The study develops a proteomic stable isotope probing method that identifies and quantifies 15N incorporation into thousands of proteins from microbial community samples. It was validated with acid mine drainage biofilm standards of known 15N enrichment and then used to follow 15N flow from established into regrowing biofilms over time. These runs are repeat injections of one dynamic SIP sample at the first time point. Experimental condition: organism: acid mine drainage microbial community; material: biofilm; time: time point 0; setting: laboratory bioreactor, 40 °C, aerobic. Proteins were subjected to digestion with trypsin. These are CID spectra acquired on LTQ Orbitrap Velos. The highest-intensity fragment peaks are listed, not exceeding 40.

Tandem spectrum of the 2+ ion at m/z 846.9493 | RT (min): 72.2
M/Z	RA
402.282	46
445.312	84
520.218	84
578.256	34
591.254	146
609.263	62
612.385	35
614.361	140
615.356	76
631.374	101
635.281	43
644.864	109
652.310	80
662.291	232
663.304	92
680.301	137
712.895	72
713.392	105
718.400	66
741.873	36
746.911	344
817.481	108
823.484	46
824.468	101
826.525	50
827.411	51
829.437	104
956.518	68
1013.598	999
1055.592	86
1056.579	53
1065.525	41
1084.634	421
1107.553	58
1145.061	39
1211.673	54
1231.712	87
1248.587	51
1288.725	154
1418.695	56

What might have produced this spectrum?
{"AQ[+0.9840]GFGFAPVSVADAVKK": "firm, 98%"}

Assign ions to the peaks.
y4 445.312, b6-H2O 591.254, b6 609.263, y6 631.374, y13++ 644.864, a7 652.310, b7-H2O 662.291, b7 680.301, y14++ 718.400, y15++ 746.911, y8 817.481, y10 1013.598, y11 1084.634, y12 1231.712, b13 1248.587, y13 1288.725, b15 1418.695

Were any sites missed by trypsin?
1 skipped, after K16.

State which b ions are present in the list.
b6, b7, b13 and b15.

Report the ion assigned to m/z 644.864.
Ion: y13++. m/z: 644.864. Corresponds to the last 13 residues (GFAPVSVADAVKK), charge 2+.